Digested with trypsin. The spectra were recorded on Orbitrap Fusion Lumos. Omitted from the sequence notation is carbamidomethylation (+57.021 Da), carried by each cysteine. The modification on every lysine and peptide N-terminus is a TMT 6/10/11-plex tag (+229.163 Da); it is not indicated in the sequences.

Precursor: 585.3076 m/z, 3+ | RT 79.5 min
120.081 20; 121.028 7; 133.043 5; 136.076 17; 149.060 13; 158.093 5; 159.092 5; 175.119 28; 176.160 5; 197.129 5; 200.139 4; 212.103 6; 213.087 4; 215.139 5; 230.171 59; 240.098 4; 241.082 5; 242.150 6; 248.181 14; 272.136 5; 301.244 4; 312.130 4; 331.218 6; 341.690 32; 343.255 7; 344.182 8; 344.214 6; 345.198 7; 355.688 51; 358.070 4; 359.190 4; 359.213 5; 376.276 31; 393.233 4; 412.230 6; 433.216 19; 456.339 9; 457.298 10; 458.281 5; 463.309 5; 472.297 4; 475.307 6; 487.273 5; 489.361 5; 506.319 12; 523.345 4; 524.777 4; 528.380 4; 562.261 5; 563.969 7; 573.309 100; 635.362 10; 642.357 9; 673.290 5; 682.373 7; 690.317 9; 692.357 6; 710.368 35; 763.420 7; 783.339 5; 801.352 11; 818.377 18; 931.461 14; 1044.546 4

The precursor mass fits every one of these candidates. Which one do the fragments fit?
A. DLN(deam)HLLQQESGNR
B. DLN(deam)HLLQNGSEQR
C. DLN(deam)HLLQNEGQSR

It is A, DLN(deam)HLLQQESGNR. b and y ion matches: 13 for A, 11 for B and 11 for C.

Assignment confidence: very strong
Marked peaks: 573.31 -> b3, 230.17 -> intact tag, 355.69 -> b4++, 710.37 -> b4, 175.12 -> y1, 433.22 -> y4, 818.38 -> y7, 931.46 -> y8, 801.35 -> y7-NH3, 690.32 -> y6, 345.20 -> b1, 682.37 -> a4, 412.23 -> b5++, 692.36 -> b4-H2O, 242.15 -> internal LQ, 673.29 -> y6-NH3, 562.26 -> y5, 158.09 -> y1-NH3, 458.28 -> b2, 272.14 -> y2-NH3, 1044.55 -> y9